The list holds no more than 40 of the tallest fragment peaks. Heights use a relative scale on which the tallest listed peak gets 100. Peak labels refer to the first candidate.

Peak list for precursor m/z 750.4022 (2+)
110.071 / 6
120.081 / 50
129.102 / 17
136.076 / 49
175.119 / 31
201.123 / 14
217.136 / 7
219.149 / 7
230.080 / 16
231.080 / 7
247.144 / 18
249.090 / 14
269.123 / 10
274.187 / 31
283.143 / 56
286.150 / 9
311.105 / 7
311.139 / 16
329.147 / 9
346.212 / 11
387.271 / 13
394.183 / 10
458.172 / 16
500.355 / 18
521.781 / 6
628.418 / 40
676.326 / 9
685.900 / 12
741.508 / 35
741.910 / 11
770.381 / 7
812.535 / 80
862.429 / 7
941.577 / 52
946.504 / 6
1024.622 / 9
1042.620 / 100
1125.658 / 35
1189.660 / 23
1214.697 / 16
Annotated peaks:
- y1, 175.119
- y2, 274.187
- y3, 387.271
- y4, 500.355
- y5, 628.418
- y7, 812.535
- y8, 941.577
- y9, 1042.620
- y10, 1189.660
- b2, 311.139
- b3, 458.172
- y9-H2O, 1024.622
- y10-CH4SO, 1125.658
- a2, 283.143
- int M(ox)T-H2O, 231.080
- int M(ox)T, 249.090
- int YM(ox), 311.105
- imm(F), 120.081
- imm(Y), 136.076
Ranking:
#1 FYM(ox)TEAIQLIVR [0.99]
Elemental formula: C69H110N16O19S | Theoretical neutral mass: 1498.7854 Da | Mass error: +3.0 ppm | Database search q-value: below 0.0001 | From protein: Phosphoglucomutase-1 (Pgm1, Q9D0F9) | Residues: 65-76 | Taxon: Mus musculus | Observed mass: 1498.790 Da

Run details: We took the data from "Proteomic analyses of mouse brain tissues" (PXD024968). The sample was prepared from Mus musculus. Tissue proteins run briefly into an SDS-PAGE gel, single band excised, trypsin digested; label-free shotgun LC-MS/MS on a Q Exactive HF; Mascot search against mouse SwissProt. Digested with trypsin. Instrument: Q Exactive HF; fragmentation: HCD.